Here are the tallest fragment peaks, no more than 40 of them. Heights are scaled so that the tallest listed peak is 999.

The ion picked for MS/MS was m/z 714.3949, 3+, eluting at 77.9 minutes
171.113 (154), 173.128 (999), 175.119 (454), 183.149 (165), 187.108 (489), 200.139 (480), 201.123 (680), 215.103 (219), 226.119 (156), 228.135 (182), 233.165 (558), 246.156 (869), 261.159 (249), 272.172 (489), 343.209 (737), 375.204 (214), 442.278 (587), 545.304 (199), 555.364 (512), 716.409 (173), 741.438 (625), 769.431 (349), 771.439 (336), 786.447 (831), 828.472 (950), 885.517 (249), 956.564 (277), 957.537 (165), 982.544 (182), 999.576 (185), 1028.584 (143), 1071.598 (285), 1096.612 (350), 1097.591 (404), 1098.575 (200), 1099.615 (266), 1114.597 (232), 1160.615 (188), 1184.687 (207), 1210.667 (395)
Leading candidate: IFNIDKHIGM(+15.99)AVAGLLADAR
Certainty: 0.90
Competing matches: nothing close
PTMs: oxidation on M10
Calculated mass: 2140.1463 Da
Precursor mass error: +7.7 ppm
Explained intensity: 28%
Bond coverage: 8 of 19
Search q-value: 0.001
Source protein: Proteasome subunit alpha type (DPMN_084568, A0A9D3YB09)
Precursor neutral mass: 2140.163 Da
Peak identities:
171.113 154 none
173.128 999 none
175.119 454 y1
183.149 165 none
187.108 489 none
200.139 480 none
201.123 680 none
215.103 219 none
226.119 156 none
228.135 182 VAG internal
233.165 558 a2
246.156 869 y2
261.159 249 b2
272.172 489 none
343.209 737 none
375.204 214 b3
442.278 587 none
545.304 199 y5
555.364 512 none
716.409 173 none
741.438 625 none
769.431 349 none
771.439 336 none
786.447 831 y8
828.472 950 none
885.517 249 y9
956.564 277 none
957.537 165 none
982.544 182 none
999.576 185 none
1028.584 143 none
1071.598 285 none
1096.612 350 y12-CH4SO
1097.591 404 none
1098.575 200 none
1099.615 266 none
1114.597 232 none
1160.615 188 y12
1184.687 207 none
1210.667 395 none

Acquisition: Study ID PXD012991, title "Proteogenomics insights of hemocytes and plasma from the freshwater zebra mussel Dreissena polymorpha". Biological source: Dreissena polymorpha. The protease used was trypsin. Instrument: Q Exactive.